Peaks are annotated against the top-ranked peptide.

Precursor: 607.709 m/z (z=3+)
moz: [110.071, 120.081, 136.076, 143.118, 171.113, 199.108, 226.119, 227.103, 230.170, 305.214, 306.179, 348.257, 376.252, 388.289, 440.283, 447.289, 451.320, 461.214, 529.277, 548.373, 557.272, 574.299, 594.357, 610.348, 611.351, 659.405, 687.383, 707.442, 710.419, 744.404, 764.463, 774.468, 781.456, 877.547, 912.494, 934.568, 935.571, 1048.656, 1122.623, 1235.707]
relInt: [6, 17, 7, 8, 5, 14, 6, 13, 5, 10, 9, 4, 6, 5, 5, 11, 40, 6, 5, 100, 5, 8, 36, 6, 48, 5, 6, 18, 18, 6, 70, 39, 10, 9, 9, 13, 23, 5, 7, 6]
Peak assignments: 120.081: Imm-F | 143.118: internal-IG-CO | 171.113: internal-IG | 199.108: internal-PE-CO | 227.103: internal-PE | 305.214: whole tag | 348.257: a1 | 376.252: b1 | 447.289: b2 | 451.320: y1 | 548.373: y2 | 594.357: b3 | 659.405: y3-H2O | 707.442: b4 | 764.463: b5 | 774.468: y4 | 877.547: b6 | 934.568: b7
Top hit: (tmtpro)-AAFIGIGLPEPK(tmtpro), probability 99%
Mods: a TMTpro tag on the N-terminus and a TMTpro tag on K12
Theoretical neutral mass: 1820.1057 Da
Bonds covered: 10 of 11
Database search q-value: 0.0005
Protein match: Dihydropyrimidine dehydrogenase [NADP(+)] (Dpyd, O89000)
Protein positions: 278-289
Species: Rattus norvegicus
Order not shown by the fragments: P9-E10

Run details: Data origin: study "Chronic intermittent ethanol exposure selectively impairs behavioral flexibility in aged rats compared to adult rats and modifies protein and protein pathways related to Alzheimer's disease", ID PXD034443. The sample derives from Rattus norvegicus. Recorded for this sample: material: hippocampus; time: aged (70 weeks old at start); tmt mix: ethanol gavage and water gavage rats; fraction: 5. Enzyme used for proteolysis: trypsin. Source instrument: Q Exactive HF.